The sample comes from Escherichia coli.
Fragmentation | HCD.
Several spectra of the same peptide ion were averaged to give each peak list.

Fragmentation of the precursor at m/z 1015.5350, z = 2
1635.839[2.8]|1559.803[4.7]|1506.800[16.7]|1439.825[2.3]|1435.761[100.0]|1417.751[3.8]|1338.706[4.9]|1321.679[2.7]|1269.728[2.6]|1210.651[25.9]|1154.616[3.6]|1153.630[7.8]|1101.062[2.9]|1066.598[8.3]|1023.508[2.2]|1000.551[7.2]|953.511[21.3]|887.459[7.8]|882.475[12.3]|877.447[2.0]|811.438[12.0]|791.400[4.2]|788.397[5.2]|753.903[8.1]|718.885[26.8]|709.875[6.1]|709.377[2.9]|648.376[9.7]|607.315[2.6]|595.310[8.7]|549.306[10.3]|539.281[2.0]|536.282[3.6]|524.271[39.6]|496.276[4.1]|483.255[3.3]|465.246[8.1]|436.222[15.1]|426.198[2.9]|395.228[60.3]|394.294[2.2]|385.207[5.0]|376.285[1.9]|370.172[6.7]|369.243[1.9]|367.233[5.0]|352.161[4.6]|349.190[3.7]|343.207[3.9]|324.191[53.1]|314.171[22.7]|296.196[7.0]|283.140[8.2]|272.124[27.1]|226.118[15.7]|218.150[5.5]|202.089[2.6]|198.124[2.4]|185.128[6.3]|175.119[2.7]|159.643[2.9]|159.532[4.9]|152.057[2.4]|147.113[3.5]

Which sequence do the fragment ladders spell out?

Precursor at m/z 1015.5350 and 2+, hence neutral mass 2029.055 Da.

y ions read from the C-terminal end; the starting point is water plus a proton (19.018):
y1 147.113: +128.095 = K
y2 218.150: +71.037 = A
y3 349.190: +131.040 = M
y4 436.222: +87.032 = S
y5 549.306: +113.084 = L/I
y6 648.376: +99.070 = V
y7 811.438: +163.062 = Y
y8 882.475: +71.037 = A
y9 953.511: +71.036 = A
y10 1066.598: +113.087 = L/I
y11 1153.630: +87.032 = S
y12 1210.651: +57.021 = G
y13 1338.706: +128.055 = Q
y14 1435.761: +97.055 = P
y15 1506.800: +71.039 = A
y16 1635.839: +129.039 = E
Gap from the last y ion to MH+: 394.22 = an open gap

Start at 1.007 (a proton) and follow the b series from the N-terminus:
b? 324.191: +323.184 = an open gap
b? 395.228: +71.037 = A
b? 524.271: +129.043 = E
b? 595.310: +71.039 = A
b? 877.447: +282.137 = an open gap

Partial sequence: [323.184 Da]AEAPQGSLAAYVLSMAK. Mass does not tell L from I, so L stands for either.

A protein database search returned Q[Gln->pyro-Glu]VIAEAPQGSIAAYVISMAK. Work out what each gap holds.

323.184: Q[Gln->pyro-Glu]VI, 323.185 by calculation
Calculated mass 2029.055 Da; observed 2029.055 Da.

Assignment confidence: firm, 99%
Annotation: 147.11 (y(1)+), 218.15 (y(2)+), 349.19 (y(3)+), 436.22 (y(4)+), 549.31 (y(5)+), 648.38 (y(6)+), 811.44 (y(7)+), 882.48 (y(8)+), 953.51 (y(9)+), 1066.60 (y(10)+), 1153.63 (y(11)+), 1210.65 (y(12)+), 1338.71 (y(13)+), 1435.76 (y(14)+), 1506.80 (y(15)+), 753.90 (y(15)++), 1635.84 (y(16)+), 324.19 (b(3)+), 395.23 (b(4)+), 524.27 (b(5)+), 595.31 (b(6)+), 877.45 (b(9)+), 1321.68 (y(13)-NH3+), 1417.75 (y(14)-H2O+), 709.38 (y(14)-H2O++), 709.88 (y(14)-NH3++), 296.20 (a(3)+), 367.23 (a(4)+), 496.28 (a(5)+), 185.13 (IA internal), 198.12 (PQ-CO internal), 226.12 (PQ internal), 272.12 (AEA internal), 283.14 (PQG internal), 314.17 (IAE internal), 370.17 (PQGS internal), 385.21 (IAEA internal), 426.20 (EAPQ internal), 483.26 (PQGSI internal), 1154.62 (y(11)+ M+1)